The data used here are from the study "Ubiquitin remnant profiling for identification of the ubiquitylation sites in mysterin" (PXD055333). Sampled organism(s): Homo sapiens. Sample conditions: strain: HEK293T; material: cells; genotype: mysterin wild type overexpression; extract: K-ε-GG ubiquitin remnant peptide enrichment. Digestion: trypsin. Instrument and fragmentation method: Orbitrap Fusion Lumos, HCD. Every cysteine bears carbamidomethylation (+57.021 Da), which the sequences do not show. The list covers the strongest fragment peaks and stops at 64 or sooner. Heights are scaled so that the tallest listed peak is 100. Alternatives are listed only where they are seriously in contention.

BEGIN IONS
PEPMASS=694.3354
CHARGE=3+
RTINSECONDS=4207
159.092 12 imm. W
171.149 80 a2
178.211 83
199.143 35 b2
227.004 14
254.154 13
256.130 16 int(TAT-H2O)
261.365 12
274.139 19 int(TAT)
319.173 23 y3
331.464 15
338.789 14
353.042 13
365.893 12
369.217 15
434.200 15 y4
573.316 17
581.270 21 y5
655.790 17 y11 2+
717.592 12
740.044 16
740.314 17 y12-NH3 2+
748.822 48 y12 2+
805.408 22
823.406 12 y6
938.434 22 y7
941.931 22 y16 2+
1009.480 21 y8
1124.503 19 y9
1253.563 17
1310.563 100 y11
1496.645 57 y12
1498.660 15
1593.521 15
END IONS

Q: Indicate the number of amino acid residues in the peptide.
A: Length: 18 residues.

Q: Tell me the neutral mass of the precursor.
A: The calculation (m/z − 1.00728) × 3 returns 2079.984 Da.

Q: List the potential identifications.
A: VVTATLWGEDADK[GG]FDGSR
Probability: 99%
Not ruled out: n/a

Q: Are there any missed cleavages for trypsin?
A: None were missed.

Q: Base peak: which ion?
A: Ion: y11. m/z: 1310.563. Corresponds to the last 11 residues (GEDADKFDGSR), charge 1+.

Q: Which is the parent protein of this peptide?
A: Replication protein A 70 kDa DNA-binding subunit (RPA1, P27694), residues 355 to 372.

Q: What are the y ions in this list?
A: y3, y4, y5, y6, y7, y8, y9, y11, y12 and y16.